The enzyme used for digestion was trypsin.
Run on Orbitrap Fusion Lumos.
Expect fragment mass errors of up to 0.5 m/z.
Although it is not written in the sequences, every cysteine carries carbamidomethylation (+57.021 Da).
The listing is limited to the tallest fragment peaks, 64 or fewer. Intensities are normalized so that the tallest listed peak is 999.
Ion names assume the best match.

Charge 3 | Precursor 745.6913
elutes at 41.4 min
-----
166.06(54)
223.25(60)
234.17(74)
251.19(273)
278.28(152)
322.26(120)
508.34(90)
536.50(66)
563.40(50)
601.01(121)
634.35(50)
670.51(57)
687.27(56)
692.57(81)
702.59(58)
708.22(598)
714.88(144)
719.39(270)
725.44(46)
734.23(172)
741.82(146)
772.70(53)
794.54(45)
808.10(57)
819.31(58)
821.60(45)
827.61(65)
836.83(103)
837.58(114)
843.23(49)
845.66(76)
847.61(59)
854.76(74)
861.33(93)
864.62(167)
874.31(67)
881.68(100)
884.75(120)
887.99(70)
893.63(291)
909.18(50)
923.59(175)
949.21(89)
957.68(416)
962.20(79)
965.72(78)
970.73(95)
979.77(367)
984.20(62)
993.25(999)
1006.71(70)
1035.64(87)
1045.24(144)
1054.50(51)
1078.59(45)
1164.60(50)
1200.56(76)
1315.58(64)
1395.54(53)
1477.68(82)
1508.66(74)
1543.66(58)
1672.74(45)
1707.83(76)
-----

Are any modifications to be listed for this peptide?
Modifications to report: none.

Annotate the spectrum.
278.28,y2 +MK
508.34,y4 +TE
536.50,y8++
1200.56,y9 +E
601.01,y9++
1315.58,y10 +D
1543.66,y12 +EV
772.70,y12++
1672.74,y13 +E
836.83,y13++
893.63,y14++ +I
957.68,y15++ +K
993.25,y16++ +A
251.19,b2 +LH
322.26,b3 +A
563.40,b5 +KI
692.57,b6 +E
821.60,b7 +E
1035.64,b9 +VD
1164.60,b10 +E
725.44,b12++ +ER
864.62,b14++ +YD
979.77,b16++ +TE
1045.24,b17++ +M
1054.50,y8-NH3
884.75,y14-H2O++
984.20,y16-H2O++
970.73,b16-H2O++
223.25,a2
708.22,y11++ or y17+++

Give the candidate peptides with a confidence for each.
LHAKIEEVDEERYDTEMK
Estimated confidence: 0.99

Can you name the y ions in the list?
y2, y4, y8, y9, y10, y12, y13, y14, y15 and y16.

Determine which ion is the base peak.
For m/z 993.25, the assignment is y16++: the last 16 residues (AKIEEVDEERYDTEMK), charge 2+.

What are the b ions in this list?
b2, b3, b5, b6, b7, b9, b10, b12, b14, b16 and b17.

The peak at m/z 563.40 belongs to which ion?
Peak m/z 563.40 -> b5: the first 5 residues (LHAKI), charge 1+.